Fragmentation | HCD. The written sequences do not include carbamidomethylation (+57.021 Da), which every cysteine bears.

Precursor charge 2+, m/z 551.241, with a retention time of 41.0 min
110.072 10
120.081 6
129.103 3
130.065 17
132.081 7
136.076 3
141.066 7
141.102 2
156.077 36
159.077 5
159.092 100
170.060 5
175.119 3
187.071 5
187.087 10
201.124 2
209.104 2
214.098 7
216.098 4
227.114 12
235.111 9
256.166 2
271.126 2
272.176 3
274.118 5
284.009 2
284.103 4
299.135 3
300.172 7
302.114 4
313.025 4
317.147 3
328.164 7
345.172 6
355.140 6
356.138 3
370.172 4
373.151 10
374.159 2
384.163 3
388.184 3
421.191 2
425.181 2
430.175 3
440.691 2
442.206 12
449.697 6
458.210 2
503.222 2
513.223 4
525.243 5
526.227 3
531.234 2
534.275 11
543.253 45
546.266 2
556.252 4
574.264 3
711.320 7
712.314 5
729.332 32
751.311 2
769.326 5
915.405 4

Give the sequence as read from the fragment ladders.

Precursor m/z = 551.241, charge = 2+, neutral mass = 1100.467 Da.

The y-ion series, read from the C-terminus, with a start of 19.018 (water plus a proton):
y1 156.077: +137.059 = H
y2 227.114: +71.037 = A
y3 328.164: +101.050 = T
y4 442.206: +114.042 = N
y5 543.253: +101.047 = T
y6 729.332: +186.079 = W
y7 915.405: +186.073 = W
Delta (MH+ - last y): 186.07 = a gap that may be W, or A + D, or E + G (this step gives no order)

From a start of one proton (1.007), the b ions read from the N-terminal end:
b? 187.071: +186.064 = a gap that may be W, or A + D, or E + G (this step gives no order)
b? 373.151: +186.080 = W

Together the steps give <186.064>WWTNTAH, with each open stretch written as its mass.

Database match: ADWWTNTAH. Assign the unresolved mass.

AD weighs 186.064, for the gap of 186.064.
Peptide mass: 1100.468 Da (calculated).

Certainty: 99%
Matched peaks:
* 110.072 = immonium H
* 156.077 = y1
* 159.077 = a2
* 159.092 = immonium W
* 187.071 = b2
* 209.104 = y2-H2O
* 216.098 = int. TN
* 227.114 = y2
* 274.118 = int. DW-CO
* 299.135 = int. TNT-H2O
* 302.114 = int. DW
* 317.147 = int. TNT
* 328.164 = y3
* 355.140 = b3-H2O
* 373.151 = b3
* 388.184 = int. TNTA
* 425.181 = y4-NH3
* 442.206 = y4
* 449.697 = y7-NH3²⁺
* 458.210 = y7²⁺
* 503.222 = int. WTNT
* 525.243 = y5-H2O
* 526.227 = y5-NH3
* 543.253 = y5
* 711.320 = y6-H2O
* 729.332 = y6
* 915.405 = y7